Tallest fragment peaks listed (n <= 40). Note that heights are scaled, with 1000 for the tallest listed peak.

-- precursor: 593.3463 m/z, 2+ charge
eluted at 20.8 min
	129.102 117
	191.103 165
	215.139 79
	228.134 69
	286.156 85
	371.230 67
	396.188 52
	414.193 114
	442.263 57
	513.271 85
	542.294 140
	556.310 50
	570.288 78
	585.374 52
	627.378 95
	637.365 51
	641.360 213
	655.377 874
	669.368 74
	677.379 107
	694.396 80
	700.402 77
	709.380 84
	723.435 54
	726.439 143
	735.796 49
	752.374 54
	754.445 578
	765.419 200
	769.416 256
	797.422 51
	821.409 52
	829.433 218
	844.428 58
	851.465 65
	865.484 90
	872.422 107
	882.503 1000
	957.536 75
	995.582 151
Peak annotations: y2 191.103, b3 371.230, b4 442.263, b6 556.310, b7 655.377, b8 754.445, b9 882.503, b10 995.582, b7-H2O 637.365, b9-NH3 865.484, a7 627.378, internal LT 215.139, internal VQ 228.134
Best hit: IKEAGGVVQLTA
P(correct): 0.99
Competing matches: none
Mass error: +1.3 ppm
Measured neutral mass: 1184.678 Da
Order not fixed by the main ion series: I1-E3, T11-A12

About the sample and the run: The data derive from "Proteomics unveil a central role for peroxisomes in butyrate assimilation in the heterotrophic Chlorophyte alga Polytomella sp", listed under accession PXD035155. Sample: Polytomella sp. SAG 198.80. Recorded for this sample: strain: SAG 198.80; material: cells; medium: HAP medium with acetate (1 gC/L); time: exponential growth phase. Protein digestion was performed with trypsin. Tandem mass spectra were obtained on Q Exactive HF.